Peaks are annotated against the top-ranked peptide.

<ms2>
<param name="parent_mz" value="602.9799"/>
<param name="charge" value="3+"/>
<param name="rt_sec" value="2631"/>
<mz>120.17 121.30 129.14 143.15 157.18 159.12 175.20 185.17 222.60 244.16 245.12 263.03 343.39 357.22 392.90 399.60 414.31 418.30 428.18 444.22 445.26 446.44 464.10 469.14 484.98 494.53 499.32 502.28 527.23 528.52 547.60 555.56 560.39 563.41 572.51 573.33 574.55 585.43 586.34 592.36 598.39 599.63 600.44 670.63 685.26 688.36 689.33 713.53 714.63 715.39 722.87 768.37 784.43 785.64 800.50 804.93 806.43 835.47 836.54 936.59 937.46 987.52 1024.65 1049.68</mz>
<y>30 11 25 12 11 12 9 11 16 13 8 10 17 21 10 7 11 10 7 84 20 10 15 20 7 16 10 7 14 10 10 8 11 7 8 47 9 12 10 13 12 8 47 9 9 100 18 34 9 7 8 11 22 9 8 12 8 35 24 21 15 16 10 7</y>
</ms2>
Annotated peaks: 175.20 [y1 +R]; 444.22 [y4 +PAT]; 573.33 [y5 +E]; 688.36 [y6 +D]; 835.47 [y7 +F]; 418.30 [y7²⁺]; 936.59 [y8 +T]; 469.14 [y8²⁺]; 600.44 [b6]; 713.53 [b7 +I]; 357.22 [b7²⁺]; 784.43 [b8 +A]; 392.90 [b8²⁺]; 560.39 [b11²⁺ +STF]; 157.18 [y1-H2O]; 159.12 [a2]; 572.51 [a6]; 120.17 [immonium F]; 445.26 [y4 13C]; 689.33 [y6 13C]; 714.63 [b7 13C]; 836.54 [y7 13C]; 937.46 [y8 13C]
Top hit: SVKGEVIASTFDEPATR
Match confidence: secure
Also possible: none
Formula: C78H127N21O28 | Calculated mass: 1805.9159 Da | Share of listed intensity explained: 58% | Cleavages seen: 9 of 16 | From protein: Transcription termination factor Rho (rho, A0A2N9AUW6) | Residues: 291-307 | Taxon: Methylorubrum extorquens | Neutral mass: 1805.918 Da

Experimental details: Sample origin: Methylorubrum extorquens PA1. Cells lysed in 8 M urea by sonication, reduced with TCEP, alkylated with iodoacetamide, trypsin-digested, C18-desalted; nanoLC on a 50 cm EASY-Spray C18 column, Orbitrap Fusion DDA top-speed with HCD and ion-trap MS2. The sample: strain: PA1; material: bacterial cells. Proteins were subjected to digestion with trypsin. The measurements used Orbitrap Fusion as the mass spectrometer and HCD for fragmentation. Expect fragment mass errors of up to 0.5 m/z.